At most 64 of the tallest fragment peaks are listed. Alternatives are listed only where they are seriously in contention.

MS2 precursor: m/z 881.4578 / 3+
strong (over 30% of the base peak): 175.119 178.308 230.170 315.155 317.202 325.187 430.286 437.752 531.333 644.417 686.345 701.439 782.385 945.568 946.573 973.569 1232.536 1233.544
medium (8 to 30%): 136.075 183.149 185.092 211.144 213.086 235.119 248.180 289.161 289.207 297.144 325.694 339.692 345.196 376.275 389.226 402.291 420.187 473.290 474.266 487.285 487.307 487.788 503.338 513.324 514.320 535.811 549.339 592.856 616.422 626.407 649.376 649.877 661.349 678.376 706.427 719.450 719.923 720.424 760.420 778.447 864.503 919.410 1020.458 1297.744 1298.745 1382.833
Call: (tmt)-RYEVPVPLNIPDTPTSSEENR
Probability correct: 0.99
Theoretical neutral mass: 2641.3550 Da; Precursor mass error: -1.3 ppm; Explained intensity: 37%; Bonds covered: 12 of 20; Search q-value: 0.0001; Protein match: Sucrase-isomaltase, intestinal (Sis, F8VQM5); Location: 1032-1052; Species: Mus musculus; Precursor neutral mass: 2641.352 Da
Peak assignments:
  136.075 imm. Y
  175.119 y1
  230.170 tag ion
  289.161 y2
  325.187 int PLN
  339.692 b3^2
  389.226 b4^2
  437.752 b5^2
  487.285 b6^2
  535.811 b7^2
  549.339 b2
  649.376 b9^2
  661.349 b3-NH3
  678.376 b3
  760.420 b4-NH3
  919.410 y8
  945.568 a6
  973.569 b6
  1020.458 y9
  1232.536 y11
  1233.544 y11 13C
  1297.744 b9
  1298.745 b9 13C

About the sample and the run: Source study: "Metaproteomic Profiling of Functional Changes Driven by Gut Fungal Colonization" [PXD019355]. In terms of species, the sample is from Mus musculus. Sample details: material: jejunal tissue. The digesting enzyme was trypsin. Measured on Orbitrap Fusion Lumos (HCD).